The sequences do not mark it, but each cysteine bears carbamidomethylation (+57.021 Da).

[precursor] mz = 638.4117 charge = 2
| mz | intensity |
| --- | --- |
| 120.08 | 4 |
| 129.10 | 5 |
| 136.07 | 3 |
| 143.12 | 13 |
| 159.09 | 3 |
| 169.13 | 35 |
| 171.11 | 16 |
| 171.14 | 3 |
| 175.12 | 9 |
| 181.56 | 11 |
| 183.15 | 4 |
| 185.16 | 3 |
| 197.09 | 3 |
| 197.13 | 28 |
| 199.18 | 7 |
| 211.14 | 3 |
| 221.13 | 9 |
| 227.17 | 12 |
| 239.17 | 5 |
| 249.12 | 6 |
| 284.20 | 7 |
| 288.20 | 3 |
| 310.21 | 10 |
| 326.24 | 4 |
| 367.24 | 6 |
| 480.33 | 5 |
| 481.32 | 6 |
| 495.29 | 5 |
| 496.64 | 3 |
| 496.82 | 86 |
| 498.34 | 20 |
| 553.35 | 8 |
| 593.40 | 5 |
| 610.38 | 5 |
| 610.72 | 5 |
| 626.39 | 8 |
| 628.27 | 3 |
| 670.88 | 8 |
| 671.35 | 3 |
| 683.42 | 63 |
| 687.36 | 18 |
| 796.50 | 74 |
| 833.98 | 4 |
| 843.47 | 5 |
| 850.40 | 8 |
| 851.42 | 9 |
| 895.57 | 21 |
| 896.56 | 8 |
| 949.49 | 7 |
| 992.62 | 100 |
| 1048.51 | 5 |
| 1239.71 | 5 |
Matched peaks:
175.12 y1 +R
288.20 y2 +I
498.34 y4 +PI
626.39 y5 +Q
683.42 y6 +G
796.50 y7 +L
895.57 y8 +V
992.62 y9 +P
496.82 y9^2
553.35 y10^2 +L
171.11 b2 +GL
284.20 b3 +L
480.33 b5 +PV
593.40 b6 +L
481.32 y4-17
143.12 a2
169.13 internal-PV-28
183.15 internal-LP-28
197.13 internal-PV
211.14 internal-LP
227.17 internal-LL
310.21 internal-LPV
495.29 internal-PVLGQ
Peptide: GLLPVLGQPIIR
Match probability: 99%
Calculated monoisotopic mass: 1274.8074 Da
Mass error: +1.1 ppm
Bonds covered: 9 of 11
Protein: Mesothelin (MSLN, Q13421)
Taxon: Homo sapiens
Residues the ladder does not order: G1-L2, P9-I10

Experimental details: The sample under study is from Homo sapiens. Proteins were digested with trypsin. Spectra were acquired by HCD fragmentation; the instrument was Orbitrap Eclipse.